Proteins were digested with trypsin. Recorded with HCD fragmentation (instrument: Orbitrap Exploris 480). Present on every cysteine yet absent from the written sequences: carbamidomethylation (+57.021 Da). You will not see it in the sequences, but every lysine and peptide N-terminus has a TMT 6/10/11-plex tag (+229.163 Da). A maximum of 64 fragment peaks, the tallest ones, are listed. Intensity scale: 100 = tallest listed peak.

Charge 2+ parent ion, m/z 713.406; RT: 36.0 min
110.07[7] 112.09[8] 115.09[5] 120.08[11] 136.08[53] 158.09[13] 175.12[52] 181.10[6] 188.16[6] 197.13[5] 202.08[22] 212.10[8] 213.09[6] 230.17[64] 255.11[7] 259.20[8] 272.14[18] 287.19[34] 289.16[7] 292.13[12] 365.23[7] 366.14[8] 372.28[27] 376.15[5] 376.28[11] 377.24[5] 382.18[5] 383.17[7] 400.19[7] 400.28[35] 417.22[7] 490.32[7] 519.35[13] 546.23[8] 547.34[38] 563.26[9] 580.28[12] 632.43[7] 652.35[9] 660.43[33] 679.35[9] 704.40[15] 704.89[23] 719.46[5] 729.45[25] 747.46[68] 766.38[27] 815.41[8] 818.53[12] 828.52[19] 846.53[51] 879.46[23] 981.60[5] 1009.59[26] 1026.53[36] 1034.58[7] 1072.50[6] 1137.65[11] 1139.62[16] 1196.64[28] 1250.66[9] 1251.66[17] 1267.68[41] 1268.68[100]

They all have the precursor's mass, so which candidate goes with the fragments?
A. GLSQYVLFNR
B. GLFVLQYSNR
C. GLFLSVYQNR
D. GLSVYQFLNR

Option C, GLFLSVYQNR.

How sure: 99%
What each peak is:
* 747.46 = b(5)
* 230.17 = cleaved tag
* 136.08 = immonium Y
* 175.12 = y(1)
* 846.53 = b(6)
* 547.34 = b(3)
* 1026.53 = y(8)
* 400.28 = b(2)
* 287.19 = b(1)
* 660.43 = b(4)
* 372.28 = a(2)
* 766.38 = y(6)
* 1009.59 = b(7)
* 729.45 = b(5)-H2O
* 704.89 = p-NH3(2+)
* 879.46 = y(7)
* 828.52 = b(6)-H2O
* 272.14 = y(2)-NH3
* 1139.62 = y(9)
* 704.40 = p-H2O(2+)
* 158.09 = y(1)-NH3
* 519.35 = a(3)
* 580.28 = y(4)
* 818.53 = a(6)
* 292.13 = YQ internal
* 1137.65 = b(8)
* 120.08 = immonium F
* 563.26 = y(4)-NH3
* 679.35 = y(5)
* 259.20 = a(1)
* 112.09 = immonium R-NH3
* 400.19 = y(3)-NH3
* 632.43 = a(4)
* 289.16 = y(2)
* 417.22 = y(3)
* 719.46 = a(5)
* 981.60 = a(7)